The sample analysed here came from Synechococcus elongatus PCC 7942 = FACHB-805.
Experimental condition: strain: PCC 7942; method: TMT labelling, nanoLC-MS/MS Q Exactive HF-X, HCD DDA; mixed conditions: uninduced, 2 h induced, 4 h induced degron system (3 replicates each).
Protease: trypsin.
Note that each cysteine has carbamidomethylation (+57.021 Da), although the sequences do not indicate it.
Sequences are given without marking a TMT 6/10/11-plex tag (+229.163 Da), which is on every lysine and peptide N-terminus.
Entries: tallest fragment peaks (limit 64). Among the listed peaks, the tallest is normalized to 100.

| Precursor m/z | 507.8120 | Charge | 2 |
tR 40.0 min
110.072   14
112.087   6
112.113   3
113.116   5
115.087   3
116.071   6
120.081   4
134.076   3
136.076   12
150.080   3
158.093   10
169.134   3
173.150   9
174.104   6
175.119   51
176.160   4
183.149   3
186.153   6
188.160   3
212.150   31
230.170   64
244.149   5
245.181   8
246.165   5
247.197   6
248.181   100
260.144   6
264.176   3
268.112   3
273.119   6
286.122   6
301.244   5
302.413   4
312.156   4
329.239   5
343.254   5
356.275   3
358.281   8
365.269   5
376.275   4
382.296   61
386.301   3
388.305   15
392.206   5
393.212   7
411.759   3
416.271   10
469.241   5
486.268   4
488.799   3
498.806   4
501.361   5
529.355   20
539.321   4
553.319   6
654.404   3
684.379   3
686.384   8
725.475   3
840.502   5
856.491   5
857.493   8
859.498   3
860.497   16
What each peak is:
- intact tag, 230.170
- y1, 175.119
- b3, 529.355
- b2, 416.271
- y1-NH3, 158.093
- y6, 686.384
- y2-NH3, 273.119
- imm. R-NH3, 112.087
- a1, 301.244
- b1, 329.239
- y4-NH3, 469.241
- b6, 840.502
- a3, 501.361
- y4, 486.268
- int(PVD), 312.156
- p-H2O++, 498.806
- b5, 725.475
Assignment: VSLPVDR
ID confidence: confident
PTMs: only the fixed ones | Elemental formula: C42[13C]4H80N11[15N]O13 | Mass error: +2.2 ppm | Share of listed intensity explained: 33% | Bond coverage: 5 of 6 | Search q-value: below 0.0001 | Neutral mass: 1013.609 Da | Order not shown by the fragments: P4-V5